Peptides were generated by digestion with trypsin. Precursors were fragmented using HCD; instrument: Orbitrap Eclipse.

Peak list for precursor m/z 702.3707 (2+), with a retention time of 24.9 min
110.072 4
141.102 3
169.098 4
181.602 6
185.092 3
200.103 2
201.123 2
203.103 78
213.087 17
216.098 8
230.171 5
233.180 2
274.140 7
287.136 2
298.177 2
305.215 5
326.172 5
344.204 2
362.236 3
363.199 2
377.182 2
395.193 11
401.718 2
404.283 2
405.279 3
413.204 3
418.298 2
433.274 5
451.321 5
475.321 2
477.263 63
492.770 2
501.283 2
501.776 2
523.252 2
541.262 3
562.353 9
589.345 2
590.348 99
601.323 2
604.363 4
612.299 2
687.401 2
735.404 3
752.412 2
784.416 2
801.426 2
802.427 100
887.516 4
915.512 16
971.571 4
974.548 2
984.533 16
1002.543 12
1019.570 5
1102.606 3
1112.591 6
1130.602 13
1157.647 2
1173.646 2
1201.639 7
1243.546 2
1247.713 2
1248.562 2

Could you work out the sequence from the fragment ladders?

The precursor appears at m/z 702.3707 with charge 2+; its neutral mass is 1402.727 Da.

Stepping through the b ions from the N-terminus, beginning from a proton (1.007):
b1 362.236: +361.229 = G with the terminal +304.21
b2 477.263: +115.027 = D
b3 590.348: +113.085 = L/I
b4 687.401: +97.053 = P
b5 802.427: +115.026 = D
b6 915.512: +113.085 = L/I
b7 1002.543: +87.031 = S
b8 1130.602: +128.059 = Q
b9 1201.639: +71.037 = A
MH+ minus water minus the last b ion: 184.08 = maybe P + S; order not shown

These steps get as far as (tmtpro)-GDLPDLSQA[184.08 Da], leaving the gaps open. Mass does not tell L from I, so L stands for either.

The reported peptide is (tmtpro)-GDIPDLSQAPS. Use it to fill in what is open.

184.08: PS, 184.085 by calculation
Peptide mass: 1402.726 Da (calculated).

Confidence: secure, 99%
Fragment annotation: AP-CO internal 141.102, AP internal 169.098, y2-H2O 185.092, QA internal 200.103, LS internal 201.123, y2 203.103, PD internal 213.087, SQ internal 216.098, y3 274.140, SQA internal 287.136, cleaved tag 305.215, DIP internal 326.172, b1 362.236, PDLS internal 413.204, b2 477.263, PDLSQ internal 541.262, a3 562.353, b3 590.348, PDLSQA internal 612.299, b4 687.401, b5-H2O 784.416, b5 802.427, a6 887.516, b6 915.512, a7 974.548, b7-H2O 984.533, b7 1002.543, a8 1102.606, b8-H2O 1112.591, b8 1130.602, a9 1173.646, b9 1201.639